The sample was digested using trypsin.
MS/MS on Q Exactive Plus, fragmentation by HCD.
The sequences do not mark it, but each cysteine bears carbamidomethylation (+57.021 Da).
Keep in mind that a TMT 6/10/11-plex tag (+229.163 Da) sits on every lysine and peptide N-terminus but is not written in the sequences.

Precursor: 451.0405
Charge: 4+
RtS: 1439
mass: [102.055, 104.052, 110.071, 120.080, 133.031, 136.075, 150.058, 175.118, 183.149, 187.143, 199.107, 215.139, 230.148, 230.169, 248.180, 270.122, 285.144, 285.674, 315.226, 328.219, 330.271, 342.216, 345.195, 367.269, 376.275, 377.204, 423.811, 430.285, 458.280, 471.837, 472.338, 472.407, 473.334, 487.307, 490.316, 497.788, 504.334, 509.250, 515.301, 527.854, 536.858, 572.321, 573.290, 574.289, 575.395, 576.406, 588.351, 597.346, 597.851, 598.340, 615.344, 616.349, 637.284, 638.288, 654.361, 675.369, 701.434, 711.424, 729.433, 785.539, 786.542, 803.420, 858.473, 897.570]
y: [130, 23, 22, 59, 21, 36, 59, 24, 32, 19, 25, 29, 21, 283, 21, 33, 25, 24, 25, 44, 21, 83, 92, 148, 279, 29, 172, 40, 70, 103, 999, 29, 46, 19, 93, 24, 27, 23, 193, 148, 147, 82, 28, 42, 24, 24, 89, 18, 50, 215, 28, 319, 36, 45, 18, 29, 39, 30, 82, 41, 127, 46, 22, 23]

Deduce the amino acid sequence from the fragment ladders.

The precursor ion (m/z 451.0405, charge 4+) has a neutral mass of 1800.133 Da.

Starting from a proton (1.007), the b series reads from the N-terminus:
b1 345.195: +344.188 = D with the terminal +229.16
b2 458.280: +113.085 = L/I
b3 515.301: +57.021 = G
b4 616.349: +101.048 = T
b5 729.433: +113.084 = L/I
b6 858.473: +129.040 = E
Delta (MH+ - H2O - last b): 924.66 = a gap of unknown composition

Together the steps give DLGTLE[924.66 Da], with each open stretch written as its mass. I and L are not distinguished.

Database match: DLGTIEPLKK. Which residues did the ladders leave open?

924.66: PLK(tmt)K(tmt), 924.653 by calculation
Whole peptide: calculated 1800.133 Da, measured 1800.133.

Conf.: secure
Fragment matches:
102.055 imm(E)
187.143 internal TI-CO
215.139 internal TI
230.169 cleaved tag
315.226 y4+++
345.195 b1
367.269 y2++
376.275 y1
423.811 y3++
430.285 a2
458.280 b2
472.338 y4++
487.307 a3
515.301 b3
527.854 y5-H2O++
536.858 y5++
588.351 a4
598.340 b4-H2O
616.349 b4
701.434 a5
711.424 b5-H2O
729.433 b5
858.473 b6